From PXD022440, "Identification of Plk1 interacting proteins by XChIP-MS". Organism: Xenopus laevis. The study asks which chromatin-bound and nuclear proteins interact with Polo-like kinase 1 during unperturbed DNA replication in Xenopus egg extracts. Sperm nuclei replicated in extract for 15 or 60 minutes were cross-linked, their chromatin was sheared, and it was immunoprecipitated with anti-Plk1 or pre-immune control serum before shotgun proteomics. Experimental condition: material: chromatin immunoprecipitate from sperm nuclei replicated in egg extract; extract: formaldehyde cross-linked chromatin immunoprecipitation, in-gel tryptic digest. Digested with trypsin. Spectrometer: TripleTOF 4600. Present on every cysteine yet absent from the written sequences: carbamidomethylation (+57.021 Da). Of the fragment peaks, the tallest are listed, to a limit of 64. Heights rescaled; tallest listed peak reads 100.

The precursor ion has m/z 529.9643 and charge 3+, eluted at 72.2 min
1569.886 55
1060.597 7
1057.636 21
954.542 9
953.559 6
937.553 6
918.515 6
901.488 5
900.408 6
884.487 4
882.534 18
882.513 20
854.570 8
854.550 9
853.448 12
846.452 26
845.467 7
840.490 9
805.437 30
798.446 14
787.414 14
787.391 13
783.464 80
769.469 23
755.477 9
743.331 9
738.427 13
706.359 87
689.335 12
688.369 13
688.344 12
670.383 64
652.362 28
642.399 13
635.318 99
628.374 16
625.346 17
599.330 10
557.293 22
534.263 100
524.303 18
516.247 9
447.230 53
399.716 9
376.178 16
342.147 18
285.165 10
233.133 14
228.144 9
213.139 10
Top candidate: ADKELIIVATSASNR 99%
Calculated monoisotopic mass: 1586.8628 Da
Mass error: +5.2 ppm
Matched intensity: 56%
Protein match: Carboxymuconolactone decarboxylase-like domain-containing protein (XB22169562.L, A0A974I3V2)
Location: 112-126
Neutral mass: 1586.871 Da
Marked peaks:
- 447.230: y(4)
- 516.247: y(5)-H2O
- 534.263: y(5)
- 557.293: b(5)
- 635.318: y(6)
- 652.362: b(6)-H2O
- 670.383: b(6)
- 688.344: y(7)-H2O
- 689.335: y(7)-NH3
- 706.359: y(7)
- 783.464: b(7)
- 787.414: y(8)-H2O
- 882.534: b(8)
- 901.488: y(9)-NH3
- 918.515: y(9)
- 953.559: b(9)